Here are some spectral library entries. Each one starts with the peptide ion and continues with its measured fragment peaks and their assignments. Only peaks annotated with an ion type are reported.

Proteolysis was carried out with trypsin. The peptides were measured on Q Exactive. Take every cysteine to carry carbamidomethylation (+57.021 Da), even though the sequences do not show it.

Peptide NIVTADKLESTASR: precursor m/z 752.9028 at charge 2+
mz[173.093]=84 <TA internal>
mz[175.119]=111 <y1+>
mz[200.140]=868 <a2+>
mz[228.134]=578 <b2+>
mz[244.129]=35 <DK internal>
mz[270.109]=71 <TAD-H2O internal>
mz[288.120]=75 <TAD internal>
mz[315.165]=79 <ADK internal>
mz[327.203]=199 <b3+>
mz[387.188]=82 <VTAD internal>
mz[410.239]=52 <b4-H2O+>
mz[428.250]=52 <b4+>
mz[521.268]=168 <y5+>
mz[650.310]=216 <y6+>
mz[763.395]=317 <y7+>
mz[891.490]=314 <y8+>
mz[1006.517]=343 <y9+>
mz[1077.555]=410 <y10+>
mz[1160.589]=49 <y11-H2O+>
mz[1178.602]=999 <y11+>
mz[1259.660]=56 <y12-H2O+>
mz[1277.671]=827 <y12+>
mz[1390.755]=47 <y13+>
mz[1504.798]=593 <precursor+>
ID confidence: near certain